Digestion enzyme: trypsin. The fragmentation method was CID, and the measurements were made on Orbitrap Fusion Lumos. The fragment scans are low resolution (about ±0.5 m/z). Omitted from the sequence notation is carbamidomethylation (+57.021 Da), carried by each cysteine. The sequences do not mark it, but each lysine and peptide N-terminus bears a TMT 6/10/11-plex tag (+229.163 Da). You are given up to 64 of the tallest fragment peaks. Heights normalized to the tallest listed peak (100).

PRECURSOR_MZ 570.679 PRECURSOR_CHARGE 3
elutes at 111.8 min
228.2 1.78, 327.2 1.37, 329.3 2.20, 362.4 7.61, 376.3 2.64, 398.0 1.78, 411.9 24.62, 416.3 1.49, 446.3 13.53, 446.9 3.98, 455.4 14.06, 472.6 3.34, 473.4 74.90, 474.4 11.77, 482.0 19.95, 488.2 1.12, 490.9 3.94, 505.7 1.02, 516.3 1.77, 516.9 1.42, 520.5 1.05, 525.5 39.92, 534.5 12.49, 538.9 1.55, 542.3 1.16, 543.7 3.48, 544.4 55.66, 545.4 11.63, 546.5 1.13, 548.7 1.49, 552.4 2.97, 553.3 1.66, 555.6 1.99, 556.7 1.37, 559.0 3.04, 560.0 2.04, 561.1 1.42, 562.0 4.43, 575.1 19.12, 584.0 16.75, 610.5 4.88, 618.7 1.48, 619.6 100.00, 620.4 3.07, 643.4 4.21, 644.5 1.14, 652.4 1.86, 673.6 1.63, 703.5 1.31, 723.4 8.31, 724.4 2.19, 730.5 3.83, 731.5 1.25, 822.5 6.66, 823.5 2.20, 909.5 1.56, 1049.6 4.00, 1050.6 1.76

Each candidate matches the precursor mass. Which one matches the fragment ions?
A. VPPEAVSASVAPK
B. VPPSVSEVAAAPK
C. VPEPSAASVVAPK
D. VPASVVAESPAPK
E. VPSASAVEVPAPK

The answer is A. Matched ions (b and y): 10 for A, 5 for B, 7 for C, 5 for D and 6 for E.

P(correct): 0.99
Assignments: 329.3 [b1], 376.3 [y1], 411.9 [b6++], 446.3 [b7-H2O++], 455.4 [b7++ or y2-H2O], 473.4 [y2], 474.4 [y2 M+1], 482.0 [b8-H2O++], 490.9 [b8++], 525.5 [b9-H2O++], 534.5 [b9++], 544.4 [y3], 545.4 [y3 M+1], 575.1 [b10-H2O++], 584.0 [b10++], 610.5 [b11-H2O++], 619.6 [b11++], 723.4 [b5], 724.4 [b5 M+1], 730.5 [y5], 731.5 [y5 M+1], 822.5 [b6], 823.5 [b6 M+1], 909.5 [b7], 1049.6 [b9-H2O], 1050.6 [b9-H2O M+1]